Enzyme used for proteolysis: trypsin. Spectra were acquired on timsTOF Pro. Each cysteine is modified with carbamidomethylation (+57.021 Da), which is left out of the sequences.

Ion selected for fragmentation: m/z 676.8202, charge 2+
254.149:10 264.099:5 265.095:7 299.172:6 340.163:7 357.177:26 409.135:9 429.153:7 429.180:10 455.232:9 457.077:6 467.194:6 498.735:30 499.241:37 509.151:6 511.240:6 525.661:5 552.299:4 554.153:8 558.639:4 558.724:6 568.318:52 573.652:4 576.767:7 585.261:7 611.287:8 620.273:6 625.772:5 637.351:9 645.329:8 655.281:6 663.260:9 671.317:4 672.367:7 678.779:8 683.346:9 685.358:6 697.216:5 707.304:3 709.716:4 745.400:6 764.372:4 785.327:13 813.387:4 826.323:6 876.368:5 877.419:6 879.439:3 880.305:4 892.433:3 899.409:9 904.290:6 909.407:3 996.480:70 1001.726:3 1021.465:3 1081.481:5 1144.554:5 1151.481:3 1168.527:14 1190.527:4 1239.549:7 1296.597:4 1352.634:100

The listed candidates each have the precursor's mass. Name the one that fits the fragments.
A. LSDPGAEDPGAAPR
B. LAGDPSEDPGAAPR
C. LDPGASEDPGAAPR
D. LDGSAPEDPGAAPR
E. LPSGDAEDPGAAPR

B: LAGDPSEDPGAAPR.

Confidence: very high, 99%
Interpreted peaks:
  568.318 y6
  683.346 y7
  899.409 y9
  996.480 y10
  498.735 y10^2+
  1168.527 y12
  1239.549 y13
  620.273 y13^2+
  357.177 b4
  785.327 b8
  1081.481 b12
  1151.481 y12-NH3
  611.287 y13-H2O^2+
  1352.634 p
  499.241 y10^2+ isotope